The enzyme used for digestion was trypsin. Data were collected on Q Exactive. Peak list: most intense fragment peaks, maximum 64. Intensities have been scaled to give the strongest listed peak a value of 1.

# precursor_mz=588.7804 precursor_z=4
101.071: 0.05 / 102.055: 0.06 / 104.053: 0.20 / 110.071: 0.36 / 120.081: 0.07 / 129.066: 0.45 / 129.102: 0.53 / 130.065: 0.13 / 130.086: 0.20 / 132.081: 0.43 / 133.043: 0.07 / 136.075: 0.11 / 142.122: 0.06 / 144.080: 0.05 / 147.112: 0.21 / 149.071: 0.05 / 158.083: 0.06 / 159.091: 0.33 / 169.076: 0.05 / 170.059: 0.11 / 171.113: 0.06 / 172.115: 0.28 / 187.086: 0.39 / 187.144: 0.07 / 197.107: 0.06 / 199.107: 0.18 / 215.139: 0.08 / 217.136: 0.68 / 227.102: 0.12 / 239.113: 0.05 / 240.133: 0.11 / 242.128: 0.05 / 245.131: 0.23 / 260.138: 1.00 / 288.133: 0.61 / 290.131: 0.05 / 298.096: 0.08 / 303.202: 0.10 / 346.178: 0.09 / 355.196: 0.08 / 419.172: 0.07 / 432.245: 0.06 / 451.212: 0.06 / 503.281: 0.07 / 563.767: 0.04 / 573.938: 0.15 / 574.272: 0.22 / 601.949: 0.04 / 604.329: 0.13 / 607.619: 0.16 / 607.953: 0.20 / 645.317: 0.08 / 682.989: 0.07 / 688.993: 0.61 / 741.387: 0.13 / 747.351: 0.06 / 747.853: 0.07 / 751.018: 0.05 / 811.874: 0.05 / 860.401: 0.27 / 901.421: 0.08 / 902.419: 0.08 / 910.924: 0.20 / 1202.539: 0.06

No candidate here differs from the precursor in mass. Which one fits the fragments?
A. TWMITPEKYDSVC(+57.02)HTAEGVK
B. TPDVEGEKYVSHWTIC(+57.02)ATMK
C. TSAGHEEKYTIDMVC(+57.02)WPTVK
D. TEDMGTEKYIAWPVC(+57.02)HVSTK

Option A: TWMITPEKYDSVC(+57.02)HTAEGVK. Matching the b and y ions to the spectrum gives 20 for A, 4 for B, 2 for C and 2 for D.

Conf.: 0.99
Ion assignments: 147.112 [y1], 303.202 [y3], 432.245 [y4], 503.281 [y5], 604.329 [y6], 741.387 [y7], 901.421 [y8], 451.212 [y8 2+], 1202.539 [y11], 747.351 [y13 2+], 811.874 [y14 2+], 860.401 [y15 2+], 573.938 [y15 3+], 910.924 [y16 2+], 607.619 [y16 3+], 645.317 [y17 3+], 688.993 [y18 3+], 751.018 [y19 3+], 288.133 [b2], 419.172 [b3], 129.102 [y1-H2O], 130.086 [y1-NH3], 902.419 [y16-NH3 2+], 260.138 [a2], 171.113 [int(TP-CO)], 187.144 [int(IT-CO)], 199.107 [int(TP)], 215.139 [int(IT)], 217.136 [int(MI-CO)], 227.102 [int(PE)], 239.113 [int(HT)], 245.131 [int(MI)], 298.096 [int(C(+57.02)H)], 346.178 [int(MIT)], 355.196 [int(PEK)], 102.055 [Imm-E], 104.053 [Imm-M], 110.071 [Imm-H], 133.043 [Imm-C(cam)], 136.075 [Imm-Y], 159.091 [Imm-W], 574.272 [y15 3+ isotope], 607.953 [y16 3+ isotope], 747.853 [y13 2+ isotope]